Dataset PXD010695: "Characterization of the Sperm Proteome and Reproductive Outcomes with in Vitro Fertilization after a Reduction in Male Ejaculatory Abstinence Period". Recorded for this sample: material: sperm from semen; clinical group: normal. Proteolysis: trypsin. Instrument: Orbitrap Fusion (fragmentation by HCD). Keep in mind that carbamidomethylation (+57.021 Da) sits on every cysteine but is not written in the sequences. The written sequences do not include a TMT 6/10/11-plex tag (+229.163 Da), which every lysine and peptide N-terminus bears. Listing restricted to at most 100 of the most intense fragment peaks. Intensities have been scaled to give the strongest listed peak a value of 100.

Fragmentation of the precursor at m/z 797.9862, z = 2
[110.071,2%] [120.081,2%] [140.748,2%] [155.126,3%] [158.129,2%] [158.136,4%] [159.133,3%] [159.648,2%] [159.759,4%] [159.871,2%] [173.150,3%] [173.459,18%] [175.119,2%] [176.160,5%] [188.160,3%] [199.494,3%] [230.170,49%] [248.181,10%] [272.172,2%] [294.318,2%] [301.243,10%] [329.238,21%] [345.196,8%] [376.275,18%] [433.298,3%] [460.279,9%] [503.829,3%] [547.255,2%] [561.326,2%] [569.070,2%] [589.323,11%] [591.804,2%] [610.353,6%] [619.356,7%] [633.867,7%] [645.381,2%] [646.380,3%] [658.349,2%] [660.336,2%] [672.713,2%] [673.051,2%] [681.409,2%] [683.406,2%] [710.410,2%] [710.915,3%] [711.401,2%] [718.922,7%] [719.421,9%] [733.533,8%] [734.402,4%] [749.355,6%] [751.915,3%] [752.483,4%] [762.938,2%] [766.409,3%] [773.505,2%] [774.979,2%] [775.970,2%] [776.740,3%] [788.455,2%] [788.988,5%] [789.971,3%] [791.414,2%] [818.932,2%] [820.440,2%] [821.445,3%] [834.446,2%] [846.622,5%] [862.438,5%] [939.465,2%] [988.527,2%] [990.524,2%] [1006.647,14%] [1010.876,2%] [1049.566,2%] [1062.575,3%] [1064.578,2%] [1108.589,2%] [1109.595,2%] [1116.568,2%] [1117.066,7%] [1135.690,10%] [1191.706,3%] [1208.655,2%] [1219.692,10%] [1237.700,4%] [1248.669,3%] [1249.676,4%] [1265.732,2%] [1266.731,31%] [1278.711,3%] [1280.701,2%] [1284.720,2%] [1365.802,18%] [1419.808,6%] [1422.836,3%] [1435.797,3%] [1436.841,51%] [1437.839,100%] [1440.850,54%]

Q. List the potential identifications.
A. VMECLKK, very strong

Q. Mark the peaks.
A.
230.170 → intact tag
301.243 → a(1)
329.238 → b(1)
376.275 → y(1)
460.279 → b(2)
503.829 → y(4)++
561.326 → a(3)
589.323 → b(3)
610.353 → b(6)++
633.867 → y(6)++
733.533 → y(2)
749.355 → b(4)
834.446 → a(5)
846.622 → y(3)
862.438 → b(5)
1006.647 → y(4)
1135.690 → y(5)
1191.706 → a(6)
1219.692 → b(6)
1266.731 → y(6)